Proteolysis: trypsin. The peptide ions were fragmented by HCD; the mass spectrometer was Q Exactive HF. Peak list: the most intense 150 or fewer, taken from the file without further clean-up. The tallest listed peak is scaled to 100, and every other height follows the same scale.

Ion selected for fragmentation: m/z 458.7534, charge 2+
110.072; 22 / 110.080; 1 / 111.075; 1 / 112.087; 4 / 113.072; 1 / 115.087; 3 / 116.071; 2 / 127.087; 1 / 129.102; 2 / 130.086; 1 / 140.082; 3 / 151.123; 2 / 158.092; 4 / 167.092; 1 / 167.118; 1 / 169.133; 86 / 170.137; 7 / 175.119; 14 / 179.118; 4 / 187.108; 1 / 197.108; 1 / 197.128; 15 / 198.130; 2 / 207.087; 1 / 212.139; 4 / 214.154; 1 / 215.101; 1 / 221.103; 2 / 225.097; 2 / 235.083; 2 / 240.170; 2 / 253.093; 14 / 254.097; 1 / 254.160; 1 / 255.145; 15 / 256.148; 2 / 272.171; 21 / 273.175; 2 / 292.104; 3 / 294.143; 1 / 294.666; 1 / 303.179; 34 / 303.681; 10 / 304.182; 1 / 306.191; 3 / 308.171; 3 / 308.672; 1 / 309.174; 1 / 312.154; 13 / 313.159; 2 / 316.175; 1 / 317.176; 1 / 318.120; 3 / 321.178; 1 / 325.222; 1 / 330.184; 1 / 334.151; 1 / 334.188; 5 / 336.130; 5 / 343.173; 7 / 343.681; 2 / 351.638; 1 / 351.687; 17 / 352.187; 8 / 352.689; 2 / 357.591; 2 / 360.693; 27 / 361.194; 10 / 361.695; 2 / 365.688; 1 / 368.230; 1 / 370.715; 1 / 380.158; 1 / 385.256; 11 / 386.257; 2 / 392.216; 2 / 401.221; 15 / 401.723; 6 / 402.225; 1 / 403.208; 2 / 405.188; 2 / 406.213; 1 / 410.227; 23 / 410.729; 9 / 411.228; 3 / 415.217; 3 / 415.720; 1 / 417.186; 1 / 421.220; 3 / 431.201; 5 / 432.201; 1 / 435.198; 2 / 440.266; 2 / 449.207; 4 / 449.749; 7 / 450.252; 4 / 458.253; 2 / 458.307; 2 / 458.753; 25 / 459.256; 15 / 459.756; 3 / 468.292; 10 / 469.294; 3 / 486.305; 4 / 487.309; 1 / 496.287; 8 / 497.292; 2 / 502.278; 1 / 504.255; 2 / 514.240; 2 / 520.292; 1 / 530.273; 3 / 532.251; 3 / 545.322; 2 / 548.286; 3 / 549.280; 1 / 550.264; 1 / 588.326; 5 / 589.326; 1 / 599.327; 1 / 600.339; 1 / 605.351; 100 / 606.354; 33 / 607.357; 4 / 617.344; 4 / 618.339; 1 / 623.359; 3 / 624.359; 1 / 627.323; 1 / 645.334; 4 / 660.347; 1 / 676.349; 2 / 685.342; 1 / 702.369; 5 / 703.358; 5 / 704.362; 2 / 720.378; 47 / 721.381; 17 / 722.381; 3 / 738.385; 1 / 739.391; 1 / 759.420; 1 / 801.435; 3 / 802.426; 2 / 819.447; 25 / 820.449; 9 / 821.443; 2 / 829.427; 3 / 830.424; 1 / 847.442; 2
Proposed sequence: PDRYLPR
Match confidence: 45%
Alternative assignments: PVRYEPR (5%); anything else (50%)
The fragments do not clearly separate these candidates.
Precursor neutral mass: 915.492 Da
Peaks accounted for for the leading candidate: 175.119: y1 +R, 272.171: y2 +P, 385.256: y3 +L, 819.447: y6 +DRY, 410.227: y6^2, 532.251: b4, 645.334: b5 +L, 158.092: y1-NH3, 254.160: y2-H2O, 255.145: y2-NH3, 368.230: y3-NH3, 801.435: y6-H2O, 802.426: y6-NH3, 401.221: y6-H2O^2, 514.240: b4-H2O, 627.323: b5-H2O, 504.255: a4, 617.344: a5, 449.749: prec-H2O^2, 458.753: prec^2, 435.198: int DRY, 548.286: int DRYL, 112.087: immonium R-NH3, 256.148: y2-NH3+i, 273.175: y2+i, 386.257: y3+i, 401.723: y6-H2O^2+i, 402.225: y6-H2O^2+2i, 410.729: y6^2+i, 411.228: y6^2+2i, 450.252: prec-H2O^2+i, 459.256: prec^2+i, 459.756: prec^2+2i, 820.449: y6+i